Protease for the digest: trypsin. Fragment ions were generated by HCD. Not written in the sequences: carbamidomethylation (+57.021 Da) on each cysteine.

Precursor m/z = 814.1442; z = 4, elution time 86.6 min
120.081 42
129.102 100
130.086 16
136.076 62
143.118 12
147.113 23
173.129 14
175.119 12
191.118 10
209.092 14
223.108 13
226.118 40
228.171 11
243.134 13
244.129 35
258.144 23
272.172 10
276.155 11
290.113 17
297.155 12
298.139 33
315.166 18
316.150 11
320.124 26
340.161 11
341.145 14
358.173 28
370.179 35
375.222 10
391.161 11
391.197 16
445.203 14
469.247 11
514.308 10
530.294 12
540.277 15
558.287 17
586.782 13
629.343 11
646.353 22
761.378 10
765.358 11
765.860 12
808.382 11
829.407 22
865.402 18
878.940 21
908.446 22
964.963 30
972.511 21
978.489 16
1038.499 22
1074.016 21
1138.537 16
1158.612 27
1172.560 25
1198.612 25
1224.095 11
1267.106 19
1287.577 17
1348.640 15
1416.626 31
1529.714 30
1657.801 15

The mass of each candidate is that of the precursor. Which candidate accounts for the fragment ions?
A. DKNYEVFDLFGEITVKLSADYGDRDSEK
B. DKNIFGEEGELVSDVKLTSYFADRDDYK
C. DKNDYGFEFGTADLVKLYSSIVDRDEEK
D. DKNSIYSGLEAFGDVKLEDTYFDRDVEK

Answer: D
For the b and y ions, the match counts are 4 for A, 3 for B, 4 for C and 29 for D.

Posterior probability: 0.99
Fragment assignments:
147.113 y_1 +K
276.155 y_2 +E
375.222 y_3 +V
646.353 y_5 +RD
761.378 y_6 +D
908.446 y_7 +F
1172.560 y_9 +TY
586.782 y_9 2+
1287.577 y_10 +D
1416.626 y_11 +E
1529.714 y_12 +L
765.358 y_12 2+
1657.801 y_13 +K
829.407 y_13 2+
878.940 y_14 2+ +V
964.963 y_16 2+ +GD
1038.499 y_17 2+ +F
1074.016 y_18 2+ +A
1138.537 y_19 2+ +E
1267.106 y_22 2+ +SGL
1348.640 y_23 2+ +Y
244.129 b_2 +DK
358.173 b_3 +N
445.203 b_4 +S
223.108 b_4 2+
558.287 b_5 +I
808.382 b_7 +YS
865.402 b_8 +G
978.489 b_9 +L
129.102 y_1-H2O
130.086 y_1-NH3
258.144 y_2-H2O
315.166 y_5-NH3 2+
226.118 b_2-H2O
340.161 b_3-H2O
341.145 b_3-NH3
540.277 b_5-H2O
530.294 a_5
228.171 internal VK
243.134 internal LE
320.124 internal FGD
391.161 internal AFGD
120.081 F immonium
136.076 Y immonium
765.860 y_12 2+ isotope